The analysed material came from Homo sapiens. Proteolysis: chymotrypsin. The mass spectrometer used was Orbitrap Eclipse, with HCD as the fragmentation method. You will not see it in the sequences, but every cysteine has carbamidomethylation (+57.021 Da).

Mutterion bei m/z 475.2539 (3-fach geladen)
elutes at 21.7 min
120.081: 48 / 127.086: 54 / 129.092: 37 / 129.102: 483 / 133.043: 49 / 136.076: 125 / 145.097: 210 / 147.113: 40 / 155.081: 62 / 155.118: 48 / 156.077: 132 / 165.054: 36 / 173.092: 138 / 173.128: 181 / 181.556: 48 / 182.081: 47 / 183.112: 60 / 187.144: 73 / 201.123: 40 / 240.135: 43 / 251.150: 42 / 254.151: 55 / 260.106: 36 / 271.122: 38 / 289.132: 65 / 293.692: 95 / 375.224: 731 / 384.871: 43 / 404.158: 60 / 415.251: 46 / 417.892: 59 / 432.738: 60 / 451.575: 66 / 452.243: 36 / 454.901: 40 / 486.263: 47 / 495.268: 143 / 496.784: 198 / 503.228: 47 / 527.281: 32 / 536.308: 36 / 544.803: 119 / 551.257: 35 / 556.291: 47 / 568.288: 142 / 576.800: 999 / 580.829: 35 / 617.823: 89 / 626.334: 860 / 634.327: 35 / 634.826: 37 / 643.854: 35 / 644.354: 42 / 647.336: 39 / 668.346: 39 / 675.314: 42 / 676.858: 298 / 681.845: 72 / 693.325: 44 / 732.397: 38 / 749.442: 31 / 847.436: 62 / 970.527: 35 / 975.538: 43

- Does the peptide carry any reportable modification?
  No reportable modification.

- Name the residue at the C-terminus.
  Tyrosine, i.e. Y.

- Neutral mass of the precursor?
  1422.740 Da, found by subtracting 1.00728 from the m/z and multiplying the difference by 3.

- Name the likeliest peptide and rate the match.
  ATVCKDGRVRVY
Posterior probability: 0.99
Other candidates: n/a

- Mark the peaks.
  576.800 → y9++
626.334 → y10++
375.224 → y6++
676.858 → y11++
145.097 → a2
496.784 → y8++
173.128 → TV-CO internal
568.288 → y9-NH3++
173.092 → b2
136.076 → immonium Y
617.823 → y10-NH3++
451.575 → y11+++
289.132 → CK internal
155.081 → b2-H2O
847.436 → y7-NH3
432.738 → y7++
183.112 → TV-H2O internal
404.158 → CKD internal
417.892 → y10+++
254.151 → b3-H2O
133.043 → immonium C(cam)
182.081 → y1
503.228 → VCKD internal
384.871 → y9+++
975.538 → y8-NH3
675.314 → b6
201.123 → TV internal
668.346 → y11-NH3++
260.106 → VC internal
749.442 → y6